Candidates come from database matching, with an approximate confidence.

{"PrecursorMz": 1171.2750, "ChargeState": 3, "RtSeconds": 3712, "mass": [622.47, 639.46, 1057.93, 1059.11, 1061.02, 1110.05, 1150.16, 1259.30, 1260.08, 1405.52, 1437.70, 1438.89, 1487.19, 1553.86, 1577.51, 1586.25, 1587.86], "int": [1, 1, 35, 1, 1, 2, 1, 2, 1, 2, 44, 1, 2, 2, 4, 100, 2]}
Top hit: NAGVPTVPGSDGLLQSTEEAVRVANEIGFPVM[+15.9949]IK - uncertain, 60%
Annotated peaks: 1057.93 y30+++, 1259.30 y23++, 1437.70 y27++, 1586.25 y30++

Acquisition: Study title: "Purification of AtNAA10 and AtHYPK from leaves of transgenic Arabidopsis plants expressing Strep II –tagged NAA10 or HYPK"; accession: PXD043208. Organism(s): Arabidopsis thaliana. Recorded for this sample: material: leaf; time: 6 weeks after germination; medium: soil, short-day; extract: Strep-Tactin XT affinity pull-down eluate. Proteins were cut into peptides with trypsin. How were the spectra acquired? On Q Exactive HF, using CID. Low-resolution MS/MS; allow 0.5 m/z on fragment masses.